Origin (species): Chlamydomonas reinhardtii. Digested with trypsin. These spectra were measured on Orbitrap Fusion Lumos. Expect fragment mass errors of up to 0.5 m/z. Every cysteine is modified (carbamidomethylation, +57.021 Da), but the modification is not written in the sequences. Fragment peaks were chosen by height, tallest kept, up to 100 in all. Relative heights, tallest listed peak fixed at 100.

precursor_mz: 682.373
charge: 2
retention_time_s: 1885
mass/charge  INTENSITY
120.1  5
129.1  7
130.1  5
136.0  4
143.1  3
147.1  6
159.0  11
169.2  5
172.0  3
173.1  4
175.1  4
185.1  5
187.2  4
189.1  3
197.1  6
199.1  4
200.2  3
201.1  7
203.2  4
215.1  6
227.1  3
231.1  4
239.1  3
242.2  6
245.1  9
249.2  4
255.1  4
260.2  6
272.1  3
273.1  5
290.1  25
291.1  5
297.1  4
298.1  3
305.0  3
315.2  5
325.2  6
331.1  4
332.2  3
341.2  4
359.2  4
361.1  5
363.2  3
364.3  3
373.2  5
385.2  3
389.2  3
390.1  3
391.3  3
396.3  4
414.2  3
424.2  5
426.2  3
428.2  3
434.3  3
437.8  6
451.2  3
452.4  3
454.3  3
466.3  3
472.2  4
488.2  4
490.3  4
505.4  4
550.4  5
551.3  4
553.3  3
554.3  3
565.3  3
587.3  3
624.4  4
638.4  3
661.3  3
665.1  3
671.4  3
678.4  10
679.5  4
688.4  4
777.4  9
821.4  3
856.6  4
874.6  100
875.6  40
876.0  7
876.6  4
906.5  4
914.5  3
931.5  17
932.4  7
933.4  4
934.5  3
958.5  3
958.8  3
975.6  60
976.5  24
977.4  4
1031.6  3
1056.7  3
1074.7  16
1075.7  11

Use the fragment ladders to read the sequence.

From precursor m/z 682.373 and charge 2+, the neutral mass comes to 1362.731 Da.

Reading the y ions from the C-terminus, with water plus a proton (19.018) as the start:
y1 175.1: +156.1 = R
y3 451.2: +276.1 = maybe E + F, or E + M(+15.99), or L/I + Y; order not shown
y4 550.4: +99.2 = V
y5 678.4: +128.0 = K/Q
y6 777.4: +99.0 = V
y7 874.6: +97.2 = P
y8 975.6: +101.0 = T
y9 1074.7: +99.1 = V
Difference between MH+ and the last y ion: 289.0 = maybe C(+57.02) + E; order not shown

Series: b; read from: N-terminus; start: a proton (1.007):
b2 159.0: +158.0 = maybe A + S, or G + T; order not shown
b3 290.1: +131.1 = M
b4 389.2: +99.1 = V
b5 490.3: +101.1 = T
b6 587.3: +97.0 = P

Combined: [158.0 Da]MVTPV(K/Q)V[276.1 Da]R. These steps give only the mass of each gap.

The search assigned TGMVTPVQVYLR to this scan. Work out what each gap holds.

158.0 = TG (calculated 158.069)
276.1 = YL (calculated 276.147)
The whole peptide comes to 1362.733 Da, against 1362.731 measured.

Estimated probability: 0.99
Ion assignments:
136.0: immonium Y
159.0: b(2)
175.1: y(1)
272.1: b(3)-18
290.1: b(3)
389.2: b(4)
434.3: y(3)-17
451.2: y(3)
472.2: b(5)-18
490.3: b(5)
550.4: y(4)
587.3: b(6)
661.3: y(5)-17
678.4: y(5)
679.5: y(5) M+1
777.4: y(6)
874.6: y(7)
875.6: y(7) M+1
975.6: y(8)
976.5: y(8) M+1
1074.7: y(9)
1075.7: y(9) M+1